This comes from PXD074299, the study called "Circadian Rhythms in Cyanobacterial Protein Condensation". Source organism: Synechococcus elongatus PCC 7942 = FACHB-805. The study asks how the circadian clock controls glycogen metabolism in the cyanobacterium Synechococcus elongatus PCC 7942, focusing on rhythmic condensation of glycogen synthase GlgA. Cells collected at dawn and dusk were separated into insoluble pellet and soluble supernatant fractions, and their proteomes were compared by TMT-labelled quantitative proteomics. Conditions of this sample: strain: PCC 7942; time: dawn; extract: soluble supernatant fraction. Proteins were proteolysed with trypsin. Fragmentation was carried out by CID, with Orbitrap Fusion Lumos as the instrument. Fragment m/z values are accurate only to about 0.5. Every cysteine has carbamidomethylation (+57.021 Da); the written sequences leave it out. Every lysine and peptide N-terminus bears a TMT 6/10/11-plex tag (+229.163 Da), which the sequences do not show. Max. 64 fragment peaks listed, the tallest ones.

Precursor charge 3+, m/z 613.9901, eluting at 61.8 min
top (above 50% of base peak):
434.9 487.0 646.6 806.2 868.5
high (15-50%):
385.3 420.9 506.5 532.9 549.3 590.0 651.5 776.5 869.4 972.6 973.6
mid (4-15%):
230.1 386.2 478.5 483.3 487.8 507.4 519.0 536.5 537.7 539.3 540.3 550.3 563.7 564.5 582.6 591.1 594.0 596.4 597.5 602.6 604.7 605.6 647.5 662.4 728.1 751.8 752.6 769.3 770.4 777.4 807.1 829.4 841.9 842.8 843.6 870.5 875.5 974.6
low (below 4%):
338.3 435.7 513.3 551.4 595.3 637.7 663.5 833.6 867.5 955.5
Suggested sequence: HSAEDVPVNIYRPN
Assignment confidence: almost certain, 99%
Not ruled out: none
Modifications: only the fixed ones; Theoretical neutral mass: 1838.9478 Da; Matched intensity: 70%; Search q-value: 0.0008; Source protein: Ferredoxin--NADP reductase (Synpcc7942_0978, Q31PL1); Protein positions: 106-119; Neutral mass: 1838.948 Da; Termini: one end was not made by the enzyme; Residues whose order the peaks leave open: H1-E4, P13-N14
Fragment ions:
487.0  y8(2+)
646.6  b10(2+)
868.5  b6
806.2  b12(2+)
434.9  b6(2+)
385.3  b5(2+)
549.3  y4
972.6  y8
869.4  b6 isotope
590.0  b9(2+)
532.9  b8(2+)
973.6  y8 isotope
776.5  y6
728.1  b11(2+)
483.3  b7(2+)
550.3  y4 isotope
386.2  y3
769.3  b5
777.4  y6 isotope
230.1  y2
662.4  y5
536.5  y9(2+)
770.4  b5 isotope
594.0  y10(2+)
875.5  y7
663.5  y5 isotope